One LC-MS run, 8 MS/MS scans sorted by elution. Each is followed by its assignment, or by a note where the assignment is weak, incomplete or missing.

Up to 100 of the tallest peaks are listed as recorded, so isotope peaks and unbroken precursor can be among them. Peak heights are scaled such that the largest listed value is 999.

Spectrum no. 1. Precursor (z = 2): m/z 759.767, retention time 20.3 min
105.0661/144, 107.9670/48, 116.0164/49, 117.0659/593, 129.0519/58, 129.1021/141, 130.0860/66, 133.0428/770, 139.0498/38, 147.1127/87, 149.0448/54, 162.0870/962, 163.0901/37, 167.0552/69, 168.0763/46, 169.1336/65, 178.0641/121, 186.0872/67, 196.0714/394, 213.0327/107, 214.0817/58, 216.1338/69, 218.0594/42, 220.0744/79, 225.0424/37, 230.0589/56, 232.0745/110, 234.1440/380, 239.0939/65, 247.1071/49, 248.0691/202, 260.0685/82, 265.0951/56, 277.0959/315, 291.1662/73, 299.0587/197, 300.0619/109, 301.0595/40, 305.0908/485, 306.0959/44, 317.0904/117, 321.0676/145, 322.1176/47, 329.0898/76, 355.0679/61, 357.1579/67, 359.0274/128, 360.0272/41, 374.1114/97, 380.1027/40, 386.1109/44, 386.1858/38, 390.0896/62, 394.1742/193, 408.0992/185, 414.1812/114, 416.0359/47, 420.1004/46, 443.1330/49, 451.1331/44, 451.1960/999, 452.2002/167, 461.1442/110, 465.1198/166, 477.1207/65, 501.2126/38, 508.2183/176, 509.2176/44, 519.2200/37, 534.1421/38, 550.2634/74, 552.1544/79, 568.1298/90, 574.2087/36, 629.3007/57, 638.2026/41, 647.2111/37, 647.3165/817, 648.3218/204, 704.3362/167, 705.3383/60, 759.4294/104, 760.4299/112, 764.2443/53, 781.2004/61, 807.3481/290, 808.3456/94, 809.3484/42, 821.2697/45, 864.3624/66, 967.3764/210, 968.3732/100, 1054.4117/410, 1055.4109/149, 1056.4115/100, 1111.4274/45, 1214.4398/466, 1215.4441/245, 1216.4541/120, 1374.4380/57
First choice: (+57.02)-SC(+57.02)C(+57.02)SC(+57.02)C(+57.02)PVGC(+57.02)SK
Probability correct: 90%
Monoisotopic mass: 1517.5190 Da
Explained peaks:
117.0659 a1
129.1021 y1-H2O
130.0860 y1-NH3
133.0428 immonium C(cam)
147.1127 y1
216.1338 y2-H2O
218.0594 int. GC(+57.02)
220.0744 int. C(+57.02)S-CO
230.0589 int. C(+57.02)S-H2O
234.1440 y2
248.0691 int. C(+57.02)S
277.0959 a2
305.0908 b2
306.0959 b2 13C
321.0676 int. C(+57.02)C(+57.02)
357.1579 int. C(+57.02)PV
390.0896 int. C(+57.02)C(+57.02)S-H2O
394.1742 y3
408.0992 int. C(+57.02)C(+57.02)S
414.1812 int. C(+57.02)PVG
451.1960 y4
452.2002 y4 13C
465.1198 b3
501.2126 int. PVGC(+57.02)S
534.1421 b4-H2O
550.2634 y5
552.1544 b4
568.1298 int. C(+57.02)C(+57.02)SC(+57.02)
629.3007 y6-H2O
647.3165 y6
648.3218 y6 13C
807.3481 y7
808.3456 y7 13C
809.3484 y7 13C2
967.3764 y8
968.3732 y8 13C
1054.4117 y9
1055.4109 y9 13C
1056.4115 y9 13C2
1214.4398 y10
1215.4441 y10 13C
1216.4541 y10 13C2

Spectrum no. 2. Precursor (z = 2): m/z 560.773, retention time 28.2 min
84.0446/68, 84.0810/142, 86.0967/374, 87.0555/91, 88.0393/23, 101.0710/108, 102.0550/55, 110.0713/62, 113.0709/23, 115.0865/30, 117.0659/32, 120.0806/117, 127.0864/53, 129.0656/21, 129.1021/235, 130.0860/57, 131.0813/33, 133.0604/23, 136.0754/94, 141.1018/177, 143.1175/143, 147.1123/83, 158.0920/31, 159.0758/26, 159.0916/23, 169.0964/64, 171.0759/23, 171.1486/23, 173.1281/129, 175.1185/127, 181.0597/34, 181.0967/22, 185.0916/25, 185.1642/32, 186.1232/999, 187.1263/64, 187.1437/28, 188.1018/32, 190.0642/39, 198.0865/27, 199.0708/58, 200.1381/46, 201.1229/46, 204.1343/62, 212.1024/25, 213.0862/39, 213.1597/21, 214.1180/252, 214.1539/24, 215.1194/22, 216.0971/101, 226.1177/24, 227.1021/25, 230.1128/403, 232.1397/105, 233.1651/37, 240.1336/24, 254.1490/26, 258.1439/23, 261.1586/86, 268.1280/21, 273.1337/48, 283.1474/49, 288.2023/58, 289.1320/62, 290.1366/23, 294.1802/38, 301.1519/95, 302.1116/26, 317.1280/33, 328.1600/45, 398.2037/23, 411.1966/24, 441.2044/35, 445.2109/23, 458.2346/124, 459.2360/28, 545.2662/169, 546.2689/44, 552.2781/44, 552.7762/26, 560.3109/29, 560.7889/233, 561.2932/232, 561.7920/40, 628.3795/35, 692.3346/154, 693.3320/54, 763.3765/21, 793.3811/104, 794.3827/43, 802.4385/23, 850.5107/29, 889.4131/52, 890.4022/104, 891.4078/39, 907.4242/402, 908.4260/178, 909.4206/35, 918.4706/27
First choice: (+57.02)-GVNTFSPEGR
Probability correct: 65%
Explained peaks:
84.0446 immonium E-H2O
87.0555 a1
102.0550 immonium E
120.0806 immonium F
158.0920 y1-NH3
175.1185 y1
185.0916 int. SP
186.1232 a2
187.1263 a2 13C
188.1018 int. NT-CO
198.0865 int. NT-H2O
214.1180 b2
215.1194 b2 13C
216.0971 int. NT
227.1021 int. PE
232.1397 y2
273.1337 y5²⁺
328.1600 b3
411.1966 b4-H2O
441.2044 y4-NH3
445.2109 y8-H2O²⁺
458.2346 y4
459.2360 y4 13C
545.2662 y5
546.2689 y5 13C
692.3346 y6
693.3320 y6 13C
793.3811 y7
794.3827 y7 13C
890.4022 y8-NH3
891.4078 y8-NH3 13C
907.4242 y8
908.4260 y8 13C

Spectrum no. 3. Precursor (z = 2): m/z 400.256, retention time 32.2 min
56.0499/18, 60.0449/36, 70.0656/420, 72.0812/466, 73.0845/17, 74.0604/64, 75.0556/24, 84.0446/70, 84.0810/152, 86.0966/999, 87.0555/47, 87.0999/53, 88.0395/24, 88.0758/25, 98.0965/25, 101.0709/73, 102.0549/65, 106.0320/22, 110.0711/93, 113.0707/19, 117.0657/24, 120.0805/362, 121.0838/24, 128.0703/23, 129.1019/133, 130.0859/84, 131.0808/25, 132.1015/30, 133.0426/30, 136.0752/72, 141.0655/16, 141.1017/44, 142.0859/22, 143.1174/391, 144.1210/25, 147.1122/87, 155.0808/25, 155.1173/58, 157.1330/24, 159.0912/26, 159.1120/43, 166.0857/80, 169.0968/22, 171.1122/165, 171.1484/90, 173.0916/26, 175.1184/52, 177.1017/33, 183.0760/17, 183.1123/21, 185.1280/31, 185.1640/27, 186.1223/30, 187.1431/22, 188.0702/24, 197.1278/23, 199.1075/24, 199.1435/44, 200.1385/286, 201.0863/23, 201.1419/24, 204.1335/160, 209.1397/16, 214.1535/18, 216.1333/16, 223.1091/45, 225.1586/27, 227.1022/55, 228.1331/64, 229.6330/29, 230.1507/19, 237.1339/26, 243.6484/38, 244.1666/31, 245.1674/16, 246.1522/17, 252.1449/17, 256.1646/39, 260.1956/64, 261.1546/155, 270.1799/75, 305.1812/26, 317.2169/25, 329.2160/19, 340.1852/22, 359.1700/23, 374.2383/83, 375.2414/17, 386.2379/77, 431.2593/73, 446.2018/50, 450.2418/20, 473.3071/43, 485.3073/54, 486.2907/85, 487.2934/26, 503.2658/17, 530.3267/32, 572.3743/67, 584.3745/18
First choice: AVVVNIGK
Probability correct: 80%
Explained peaks:
72.0812 immonium V
73.0845 immonium V 13C
84.0810 immonium K-NH3
86.0966 immonium L/I
87.0555 immonium N
87.0999 immonium L/I 13C
129.1019 y1-H2O
130.0859 y1-NH3
143.1174 a2
144.1210 a2 13C
147.1122 y1
171.1122 b2
186.1223 y2-H2O
204.1335 y2
216.1333 y4²⁺
270.1799 b3
317.2169 y3
431.2593 y4
530.3267 y5

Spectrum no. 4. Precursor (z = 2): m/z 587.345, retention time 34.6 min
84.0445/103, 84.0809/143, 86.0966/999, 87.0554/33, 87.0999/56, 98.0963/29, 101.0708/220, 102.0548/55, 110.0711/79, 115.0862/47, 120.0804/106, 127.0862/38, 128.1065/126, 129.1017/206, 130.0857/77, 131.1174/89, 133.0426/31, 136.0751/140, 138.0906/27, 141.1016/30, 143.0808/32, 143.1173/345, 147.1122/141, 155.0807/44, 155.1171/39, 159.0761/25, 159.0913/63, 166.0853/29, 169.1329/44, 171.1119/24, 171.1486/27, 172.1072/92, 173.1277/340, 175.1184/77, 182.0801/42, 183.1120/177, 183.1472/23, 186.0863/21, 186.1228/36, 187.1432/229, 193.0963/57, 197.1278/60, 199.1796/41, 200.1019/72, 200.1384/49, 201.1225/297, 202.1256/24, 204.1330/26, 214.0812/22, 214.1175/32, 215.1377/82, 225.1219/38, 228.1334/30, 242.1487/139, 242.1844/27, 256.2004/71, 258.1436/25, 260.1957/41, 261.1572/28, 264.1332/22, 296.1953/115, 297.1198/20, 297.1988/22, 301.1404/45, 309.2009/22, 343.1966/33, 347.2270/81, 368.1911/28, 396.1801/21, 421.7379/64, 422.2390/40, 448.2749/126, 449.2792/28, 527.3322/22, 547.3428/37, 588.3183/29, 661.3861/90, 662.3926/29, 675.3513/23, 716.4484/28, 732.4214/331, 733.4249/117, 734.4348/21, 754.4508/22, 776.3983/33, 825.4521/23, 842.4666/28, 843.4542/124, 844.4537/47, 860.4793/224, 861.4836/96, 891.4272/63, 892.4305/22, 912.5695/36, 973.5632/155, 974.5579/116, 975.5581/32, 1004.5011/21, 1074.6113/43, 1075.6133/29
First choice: VTLQANVTSIK
Probability correct: 99%
Monoisotopic mass: 1172.6765 Da
Explained peaks:
84.0445 immonium Q-NH3
84.0809 immonium K-NH3
86.0966 immonium L/I
87.0554 immonium N
87.0999 immonium L/I 13C
101.0708 immonium Q
129.1017 y1-H2O
130.0857 y1-NH3
147.1122 y1
172.1072 int. QA-CO
173.1277 a2
183.1120 b2-H2O
186.0863 int. AN
186.1228 int. NV-CO
187.1432 int. TL-CO
197.1278 int. TL-H2O
200.1019 int. QA
201.1225 b2
202.1256 b2 13C
214.1175 int. NV
215.1377 int. TL
242.1487 int. LQ
242.1844 y2-H2O
260.1957 y2
296.1953 b3-H2O
297.1988 b3-H2O 13C
343.1966 int. TLQ
347.2270 y3
421.7379 y8-H2O²⁺
422.2390 y8-H2O²⁺ 13C
448.2749 y4
449.2792 y4 13C
547.3428 y5
661.3861 y6
662.3926 y6 13C
732.4214 y7
733.4249 y7 13C
734.4348 y7 13C2
842.4666 y8-H2O
843.4542 y8-NH3
844.4537 y8-NH3 13C
860.4793 y8
861.4836 y8 13C
973.5632 y9
974.5579 y9 13C
975.5581 y9 13C2
1074.6113 y10
1075.6133 y10 13C

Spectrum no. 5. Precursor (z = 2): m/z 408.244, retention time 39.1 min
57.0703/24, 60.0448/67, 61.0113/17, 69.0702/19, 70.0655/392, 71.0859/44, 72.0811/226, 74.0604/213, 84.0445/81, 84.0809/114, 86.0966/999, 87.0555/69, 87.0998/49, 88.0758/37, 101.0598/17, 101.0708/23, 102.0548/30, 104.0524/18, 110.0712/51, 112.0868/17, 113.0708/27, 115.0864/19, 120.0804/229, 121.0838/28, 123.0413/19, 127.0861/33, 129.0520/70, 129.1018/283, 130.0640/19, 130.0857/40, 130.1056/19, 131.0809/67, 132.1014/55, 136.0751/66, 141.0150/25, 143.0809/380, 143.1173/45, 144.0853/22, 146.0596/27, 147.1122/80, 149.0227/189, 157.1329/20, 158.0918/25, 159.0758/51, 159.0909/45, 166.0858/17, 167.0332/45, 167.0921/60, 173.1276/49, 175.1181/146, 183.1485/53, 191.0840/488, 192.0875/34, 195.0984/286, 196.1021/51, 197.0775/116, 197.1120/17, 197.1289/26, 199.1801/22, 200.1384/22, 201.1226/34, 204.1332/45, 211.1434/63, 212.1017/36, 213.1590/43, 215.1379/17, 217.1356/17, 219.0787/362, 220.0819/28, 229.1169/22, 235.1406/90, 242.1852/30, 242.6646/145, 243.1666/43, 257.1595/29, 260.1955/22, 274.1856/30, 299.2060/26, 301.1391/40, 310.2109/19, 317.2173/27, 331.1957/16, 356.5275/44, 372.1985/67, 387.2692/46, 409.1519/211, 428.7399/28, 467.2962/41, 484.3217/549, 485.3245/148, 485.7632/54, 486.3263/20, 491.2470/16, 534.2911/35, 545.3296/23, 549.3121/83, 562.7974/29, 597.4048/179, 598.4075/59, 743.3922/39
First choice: SMLPLVR
Probability correct: 98%
Monoisotopic mass: 814.4735 Da
Explained peaks:
60.0448 a1
70.0655 immonium P
72.0811 immonium V
86.0966 immonium L/I
87.0998 immonium L/I 13C
104.0524 immonium M
112.0868 immonium R-NH3
158.0918 y1-NH3
175.1181 y1
183.1485 int. LP-CO
191.0840 a2
192.0875 a2 13C
211.1434 int. LP
213.1590 int. LV
219.0787 b2
220.0819 b2 13C
242.6646 y4²⁺
243.1666 y4²⁺ 13C
257.1595 y2-NH3
274.1856 y2
299.2060 y5²⁺
310.2109 int. PLV
387.2692 y3
467.2962 y4-NH3
484.3217 y4
485.3245 y4 13C
486.3263 y4 13C2
597.4048 y5
598.4075 y5 13C

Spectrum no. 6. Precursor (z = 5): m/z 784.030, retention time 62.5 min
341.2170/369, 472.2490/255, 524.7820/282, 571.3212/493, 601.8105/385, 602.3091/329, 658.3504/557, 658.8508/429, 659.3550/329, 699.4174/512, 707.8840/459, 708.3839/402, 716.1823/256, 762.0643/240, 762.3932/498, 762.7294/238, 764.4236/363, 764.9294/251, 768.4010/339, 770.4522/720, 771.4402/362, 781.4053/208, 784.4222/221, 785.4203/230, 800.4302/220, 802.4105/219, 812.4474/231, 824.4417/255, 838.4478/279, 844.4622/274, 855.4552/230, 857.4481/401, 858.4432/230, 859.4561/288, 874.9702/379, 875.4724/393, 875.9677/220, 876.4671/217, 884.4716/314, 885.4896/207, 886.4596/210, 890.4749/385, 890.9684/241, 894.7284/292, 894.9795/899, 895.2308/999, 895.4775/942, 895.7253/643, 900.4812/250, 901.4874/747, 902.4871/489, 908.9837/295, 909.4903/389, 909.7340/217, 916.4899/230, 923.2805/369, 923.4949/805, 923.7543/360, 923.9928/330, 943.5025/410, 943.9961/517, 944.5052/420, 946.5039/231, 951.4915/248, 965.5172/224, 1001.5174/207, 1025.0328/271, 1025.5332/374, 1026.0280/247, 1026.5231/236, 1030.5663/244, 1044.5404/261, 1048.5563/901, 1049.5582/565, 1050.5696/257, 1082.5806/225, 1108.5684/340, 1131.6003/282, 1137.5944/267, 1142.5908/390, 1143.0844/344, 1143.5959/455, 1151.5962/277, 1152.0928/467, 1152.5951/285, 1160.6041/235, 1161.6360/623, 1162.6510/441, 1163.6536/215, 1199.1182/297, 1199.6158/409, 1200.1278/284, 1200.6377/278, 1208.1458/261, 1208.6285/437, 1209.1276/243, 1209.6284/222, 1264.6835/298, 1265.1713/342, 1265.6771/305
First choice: (+57.02)-AVLPAVC(+57.02)FNRPFLIVIYHTSAQSILFMAKVNNPK
Probability correct: 35%
Explained peaks:
341.2170 b3
472.2490 y4
524.7820 y9²⁺
571.3212 y5
699.4174 y6
768.4010 b7
770.4522 y7
824.4417 y15²⁺
874.9702 y16²⁺
875.4724 y16²⁺ 13C
875.9677 y16²⁺ 13C2
876.4671 y16²⁺ 13C3
884.4716 y8-NH3
901.4874 y8
902.4871 y8 13C
943.5025 y17²⁺
943.9961 y17²⁺ 13C
944.5052 y17²⁺ 13C2
1025.0328 y18²⁺
1025.5332 y18²⁺ 13C
1026.0280 y18²⁺ 13C2
1026.5231 y18²⁺ 13C3
1048.5563 y9
1049.5582 y9 13C
1050.5696 y9 13C2
1161.6360 y10
1264.6835 b11-H2O
1265.6771 b11-H2O 13C

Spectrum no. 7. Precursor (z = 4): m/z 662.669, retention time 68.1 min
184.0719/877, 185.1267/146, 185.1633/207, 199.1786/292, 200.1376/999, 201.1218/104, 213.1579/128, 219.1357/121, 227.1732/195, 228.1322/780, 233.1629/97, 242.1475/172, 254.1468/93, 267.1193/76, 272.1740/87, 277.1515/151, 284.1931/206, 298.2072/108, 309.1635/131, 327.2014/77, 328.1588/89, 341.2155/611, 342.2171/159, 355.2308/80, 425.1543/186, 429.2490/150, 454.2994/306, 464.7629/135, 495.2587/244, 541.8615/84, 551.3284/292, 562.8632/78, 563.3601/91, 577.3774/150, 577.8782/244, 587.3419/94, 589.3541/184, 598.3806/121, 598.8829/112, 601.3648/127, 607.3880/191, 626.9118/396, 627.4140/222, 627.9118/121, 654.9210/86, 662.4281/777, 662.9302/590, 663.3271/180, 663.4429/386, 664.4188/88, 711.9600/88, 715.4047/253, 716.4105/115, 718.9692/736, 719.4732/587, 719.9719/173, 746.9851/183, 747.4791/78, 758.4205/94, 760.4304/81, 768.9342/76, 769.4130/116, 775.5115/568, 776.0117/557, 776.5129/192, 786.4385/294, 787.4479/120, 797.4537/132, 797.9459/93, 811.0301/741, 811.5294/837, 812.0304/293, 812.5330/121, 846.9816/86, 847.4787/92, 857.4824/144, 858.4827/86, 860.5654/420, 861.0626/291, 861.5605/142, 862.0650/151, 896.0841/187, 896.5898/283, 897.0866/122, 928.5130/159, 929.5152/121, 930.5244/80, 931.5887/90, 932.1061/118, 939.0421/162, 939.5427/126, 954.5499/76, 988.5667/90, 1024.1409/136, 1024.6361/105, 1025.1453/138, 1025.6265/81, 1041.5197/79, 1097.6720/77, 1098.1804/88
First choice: (+57.02)-AVLLFGGAAAVAILAVAVGVALALRRK
Probability correct: 60%
Explained peaks:
185.1267 int. AI
185.1633 int. VL-CO
199.1786 int. LL-CO
200.1376 a2
213.1579 int. VL
227.1732 int. LL
228.1322 b2
242.1475 int. AAV
284.1931 int. VAI
327.2014 int. VAVG
341.2155 b3
342.2171 b3 13C
355.2308 int. AVAI
454.2994 b4
541.8615 y10²⁺
577.3774 y11²⁺
601.3648 b5
626.9118 y12²⁺
627.4140 y12²⁺ 13C
627.9118 y12²⁺ 13C2
715.4047 b7
716.4105 b7 13C
718.9692 y14²⁺
719.4732 y14²⁺ 13C
719.9719 y14²⁺ 13C2
775.5115 y15²⁺
776.0117 y15²⁺ 13C
776.5129 y15²⁺ 13C2
786.4385 b8
787.4479 b8 13C
811.0301 y16²⁺
811.5294 y16²⁺ 13C
812.0304 y16²⁺ 13C2
812.5330 y16²⁺ 13C3
857.4824 b9
858.4827 b9 13C
860.5654 y17²⁺
861.0626 y17²⁺ 13C
861.5605 y17²⁺ 13C2
862.0650 y17²⁺ 13C3
896.0841 y18²⁺
896.5898 y18²⁺ 13C
897.0866 y18²⁺ 13C2
928.5130 b10
929.5152 b10 13C
930.5244 b10 13C2
931.5887 y19²⁺
1024.1409 y22²⁺
1024.6361 y22²⁺ 13C
1025.1453 y22²⁺ 13C2
1097.6720 y23²⁺
1098.1804 y23²⁺ 13C

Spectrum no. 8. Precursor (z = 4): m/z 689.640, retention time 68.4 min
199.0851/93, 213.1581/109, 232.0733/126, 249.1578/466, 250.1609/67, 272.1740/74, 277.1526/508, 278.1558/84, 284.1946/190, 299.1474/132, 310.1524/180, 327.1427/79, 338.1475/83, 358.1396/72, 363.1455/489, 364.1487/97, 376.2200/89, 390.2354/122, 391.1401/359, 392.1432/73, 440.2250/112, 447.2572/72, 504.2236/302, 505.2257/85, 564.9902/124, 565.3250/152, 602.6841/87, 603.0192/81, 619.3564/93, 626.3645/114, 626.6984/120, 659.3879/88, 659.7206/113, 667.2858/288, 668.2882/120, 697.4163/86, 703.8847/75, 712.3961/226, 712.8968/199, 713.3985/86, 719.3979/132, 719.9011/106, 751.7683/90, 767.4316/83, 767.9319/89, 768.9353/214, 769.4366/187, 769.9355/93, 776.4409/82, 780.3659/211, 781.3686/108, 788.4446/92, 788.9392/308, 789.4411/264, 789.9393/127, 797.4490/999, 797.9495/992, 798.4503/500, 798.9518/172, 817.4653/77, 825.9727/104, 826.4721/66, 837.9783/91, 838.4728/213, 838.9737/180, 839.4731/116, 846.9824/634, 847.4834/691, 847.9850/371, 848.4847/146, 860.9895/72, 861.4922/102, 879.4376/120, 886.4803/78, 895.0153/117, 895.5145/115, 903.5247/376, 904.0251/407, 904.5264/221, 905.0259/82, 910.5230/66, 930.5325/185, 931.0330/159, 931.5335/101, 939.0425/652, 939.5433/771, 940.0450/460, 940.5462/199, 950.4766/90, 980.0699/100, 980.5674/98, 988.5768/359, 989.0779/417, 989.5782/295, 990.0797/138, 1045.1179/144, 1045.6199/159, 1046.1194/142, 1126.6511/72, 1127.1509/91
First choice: (+57.02)-M(+15.99)WLYLVALVGLWTLLRFFRER
Probability correct: 50%
Explained peaks:
213.1581 int. LV
249.1578 int. LY-CO
250.1609 int. LY-CO 13C
277.1526 int. LY
278.1558 int. LY 13C
284.1946 int. LVA
327.1427 b2-CH4SO
363.1455 a2
364.1487 a2 13C
376.2200 int. YLV
390.2354 int. LYL
391.1401 b2
392.1432 b2 13C
440.2250 b3-CH4SO
447.2572 int. YLVA
504.2236 b3
505.2257 b3 13C
564.9902 y13³⁺
565.3250 y13³⁺ 13C
602.6841 y14³⁺
603.0192 y14³⁺ 13C
619.3564 y9²⁺
626.3645 y15³⁺
626.6984 y15³⁺ 13C
659.3879 y16³⁺
659.7206 y16³⁺ 13C
667.2858 b4
668.2882 b4 13C
703.8847 y10-NH3²⁺
712.3961 y10²⁺
712.8968 y10²⁺ 13C
713.3985 y10²⁺ 13C2
768.9353 y11²⁺
769.4366 y11²⁺ 13C
769.9355 y11²⁺ 13C2
780.3659 b5
781.3686 b5 13C
788.4446 y12-H2O²⁺
788.9392 y12-NH3²⁺
789.4411 y12-NH3²⁺ 13C
789.9393 y12-NH3²⁺ 13C2
797.4490 y12²⁺
797.9495 y12²⁺ 13C
798.4503 y12²⁺ 13C2
798.9518 y12²⁺ 13C3
837.9783 y13-H2O²⁺
838.4728 y13-NH3²⁺
838.9737 y13-NH3²⁺ 13C
839.4731 y13-NH3²⁺ 13C2
846.9824 y13²⁺
847.4834 y13²⁺ 13C
847.9850 y13²⁺ 13C2
848.4847 y13²⁺ 13C3
879.4376 b6
886.4803 b7-CH4SO
895.0153 y14-NH3²⁺
895.5145 y14-NH3²⁺ 13C
903.5247 y14²⁺
904.0251 y14²⁺ 13C
904.5264 y14²⁺ 13C2
905.0259 y14²⁺ 13C3
930.5325 y15-NH3²⁺
931.0330 y15-NH3²⁺ 13C
931.5335 y15-NH3²⁺ 13C2
939.0425 y15²⁺
939.5433 y15²⁺ 13C
940.0450 y15²⁺ 13C2
940.5462 y15²⁺ 13C3
950.4766 b7
980.0699 y16-NH3²⁺
980.5674 y16-NH3²⁺ 13C
988.5768 y16²⁺
989.0779 y16²⁺ 13C
989.5782 y16²⁺ 13C2
990.0797 y16²⁺ 13C3
1045.1179 y17²⁺
1045.6199 y17²⁺ 13C
1046.1194 y17²⁺ 13C2
1126.6511 y18²⁺
1127.1509 y18²⁺ 13C

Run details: Recorded for this sample: material: liver. Digestion protease: trypsin. Fragmentation mode: HCD.